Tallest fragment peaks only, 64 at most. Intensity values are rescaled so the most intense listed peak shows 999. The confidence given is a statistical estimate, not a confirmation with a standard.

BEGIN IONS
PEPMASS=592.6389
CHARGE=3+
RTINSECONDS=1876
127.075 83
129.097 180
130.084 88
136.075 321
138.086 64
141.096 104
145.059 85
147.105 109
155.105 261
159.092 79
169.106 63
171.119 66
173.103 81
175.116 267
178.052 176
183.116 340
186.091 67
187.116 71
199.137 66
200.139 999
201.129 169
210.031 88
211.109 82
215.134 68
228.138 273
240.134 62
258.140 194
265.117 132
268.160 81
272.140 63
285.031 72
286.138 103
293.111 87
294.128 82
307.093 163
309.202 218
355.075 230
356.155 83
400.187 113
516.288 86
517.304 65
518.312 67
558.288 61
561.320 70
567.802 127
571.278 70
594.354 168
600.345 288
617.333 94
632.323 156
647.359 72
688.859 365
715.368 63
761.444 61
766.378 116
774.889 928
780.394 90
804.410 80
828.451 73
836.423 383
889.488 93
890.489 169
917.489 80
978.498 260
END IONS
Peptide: NLD[Carbamidomethyl]IERPTYTNLNR
ID confidence: 90%
Competing matches: -
Modifications: carbamidomethylation on D3; Elemental formula: C75H122N24O26; Calculated monoisotopic mass: 1774.8962 Da; Explained intensity: 46%; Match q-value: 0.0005
Fragment matches: 200.14 -> a2, 774.89 -> y12++, 688.86 -> y11++, 136.08 -> imm(Y), 228.14 -> b2, 175.12 -> y1, 978.50 -> y8, 632.32 -> y10++, 265.12 -> TY internal, 567.80 -> y9++, 766.38 -> y12-NH3++, 400.19 -> b3, 286.14 -> LD[Carbamidomethyl] internal, 617.33 -> y5, 780.39 -> y6, 516.29 -> y4, 211.11 -> b2-NH3, 571.28 -> b9-H2O++

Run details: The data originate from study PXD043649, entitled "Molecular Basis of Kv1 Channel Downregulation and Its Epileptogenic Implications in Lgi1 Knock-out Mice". Biological source: Mus musculus. Recorded for this sample: extract: anti-Kv1.2 immunoprecipitate (CHAPS-solubilised). Digestion enzyme: trypsin. These spectra were measured on Q Exactive.